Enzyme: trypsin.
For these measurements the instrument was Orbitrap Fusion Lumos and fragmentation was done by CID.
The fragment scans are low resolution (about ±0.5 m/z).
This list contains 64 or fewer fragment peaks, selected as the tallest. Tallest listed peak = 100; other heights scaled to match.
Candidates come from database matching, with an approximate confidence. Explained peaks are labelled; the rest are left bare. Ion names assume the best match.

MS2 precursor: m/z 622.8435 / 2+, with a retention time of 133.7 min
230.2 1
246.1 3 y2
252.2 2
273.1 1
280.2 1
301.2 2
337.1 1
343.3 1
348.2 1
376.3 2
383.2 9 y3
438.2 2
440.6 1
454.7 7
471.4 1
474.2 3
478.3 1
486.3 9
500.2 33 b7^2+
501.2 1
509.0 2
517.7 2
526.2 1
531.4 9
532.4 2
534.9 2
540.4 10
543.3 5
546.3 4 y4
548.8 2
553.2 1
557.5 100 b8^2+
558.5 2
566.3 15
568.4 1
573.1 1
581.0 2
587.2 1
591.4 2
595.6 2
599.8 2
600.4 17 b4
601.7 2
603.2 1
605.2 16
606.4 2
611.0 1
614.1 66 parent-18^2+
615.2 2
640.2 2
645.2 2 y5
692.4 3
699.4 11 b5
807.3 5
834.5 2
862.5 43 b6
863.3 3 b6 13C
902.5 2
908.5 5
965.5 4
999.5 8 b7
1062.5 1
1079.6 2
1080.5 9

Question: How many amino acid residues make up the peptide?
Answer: It contains 9 residues.

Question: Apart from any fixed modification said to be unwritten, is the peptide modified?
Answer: Yes, the peptide has a TMT 6/10/11-plex tag on the N-terminus.

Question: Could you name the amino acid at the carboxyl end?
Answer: Leucine or isoleucine, i.e. L/I.

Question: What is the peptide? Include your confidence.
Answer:
* [TMT6plex]-IGAEVYHNL, 99%

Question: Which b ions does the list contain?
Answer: b4, b5, b6, b7 and b8.